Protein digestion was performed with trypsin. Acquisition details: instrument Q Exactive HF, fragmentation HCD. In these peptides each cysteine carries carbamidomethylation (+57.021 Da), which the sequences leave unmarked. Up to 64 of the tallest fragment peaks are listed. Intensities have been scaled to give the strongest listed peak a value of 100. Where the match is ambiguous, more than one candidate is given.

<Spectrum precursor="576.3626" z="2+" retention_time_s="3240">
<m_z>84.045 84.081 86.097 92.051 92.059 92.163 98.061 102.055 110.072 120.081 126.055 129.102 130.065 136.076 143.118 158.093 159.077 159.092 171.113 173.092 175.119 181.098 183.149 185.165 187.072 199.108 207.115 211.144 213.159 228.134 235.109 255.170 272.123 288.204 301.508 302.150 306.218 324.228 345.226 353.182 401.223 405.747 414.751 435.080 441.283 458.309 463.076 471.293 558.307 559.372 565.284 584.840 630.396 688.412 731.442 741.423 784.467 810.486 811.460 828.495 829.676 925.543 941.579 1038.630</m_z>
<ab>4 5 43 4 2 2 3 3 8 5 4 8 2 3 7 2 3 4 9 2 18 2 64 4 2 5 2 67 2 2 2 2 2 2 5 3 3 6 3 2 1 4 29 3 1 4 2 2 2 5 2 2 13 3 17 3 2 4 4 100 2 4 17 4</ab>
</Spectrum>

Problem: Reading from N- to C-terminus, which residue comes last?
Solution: Arginine, symbol R.

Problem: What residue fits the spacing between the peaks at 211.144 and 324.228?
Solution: The step is 113.084; leucine or isoleucine (L/I) has residue mass 113.084 and matches it.

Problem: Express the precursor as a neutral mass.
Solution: A neutral mass of 1150.711 Da follows from (m/z − 1.00728) × 2.

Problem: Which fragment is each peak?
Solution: 86.097 = immonium L/I; 143.118 = internal LG-CO; 158.093 = y1-NH3+; 171.113 = internal LG; 173.092 = internal TA; 175.119 = y1+; 181.098 = internal PT-H2O; 183.149 = a2+; 199.108 = internal PT; 211.144 = b2+; 288.204 = y2+; 306.218 = b3-H2O+; 324.228 = b3+; 345.226 = y3+; 405.747 = y8-H2O++; 414.751 = y8++; 441.283 = y4-NH3+; 458.309 = y4+; 471.293 = y9++; 630.396 = y6+; 731.442 = y7+; 810.486 = y8-H2O+; 828.495 = y8+; 941.579 = y9+; 1038.630 = y10+

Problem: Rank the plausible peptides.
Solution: LPLPTATLGLR, probability 0.99

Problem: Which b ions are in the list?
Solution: b2 and b3.

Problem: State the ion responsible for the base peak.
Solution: m/z 828.495 is due to y8+, that is, the last 8 residues (PTATLGLR), charge 1+.

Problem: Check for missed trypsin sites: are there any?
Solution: No, none.

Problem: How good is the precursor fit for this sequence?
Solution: The error is +2.8 ppm relative to the theoretical m/z of 576.3610.